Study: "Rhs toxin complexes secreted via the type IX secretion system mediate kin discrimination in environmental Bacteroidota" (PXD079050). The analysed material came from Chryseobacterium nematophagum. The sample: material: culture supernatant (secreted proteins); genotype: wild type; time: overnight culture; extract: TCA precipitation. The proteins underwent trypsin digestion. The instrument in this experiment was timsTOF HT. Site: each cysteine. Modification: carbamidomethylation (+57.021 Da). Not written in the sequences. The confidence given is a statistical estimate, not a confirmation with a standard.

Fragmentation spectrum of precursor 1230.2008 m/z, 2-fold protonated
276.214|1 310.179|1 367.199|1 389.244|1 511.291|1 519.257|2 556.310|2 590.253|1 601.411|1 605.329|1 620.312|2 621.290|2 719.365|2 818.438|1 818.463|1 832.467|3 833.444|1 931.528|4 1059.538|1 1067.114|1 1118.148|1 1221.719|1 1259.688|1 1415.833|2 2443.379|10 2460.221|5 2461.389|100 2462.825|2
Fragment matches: 310.179: b3-17, 389.244: y3, 556.310: b6, 601.411: y5, 719.365: b7, 832.467: b8, 931.528: b9, 1067.114: y20^2, 1259.688: b12
First choice: NLVTGAYLVNITDEAGKVVLNKK
Match probability: 90%
Next best: none found
Mods: none; Chemical formula: C110H187N29O34; Calculated mass: 2458.3795 Da; Mass error: +3.1 ppm; Backbone bonds with an ion: 8 of 22; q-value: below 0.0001; Protein: T9SS C-terminal target domain-containing protein (D1632_00030, A0A3M7LGI3); Position in protein: 361-383; Precursor neutral mass: 2458.387 Da; Residues the ladder does not order: N1-V3, T4-A6, N10-T12, D13-V18, V19-L20, N21-K23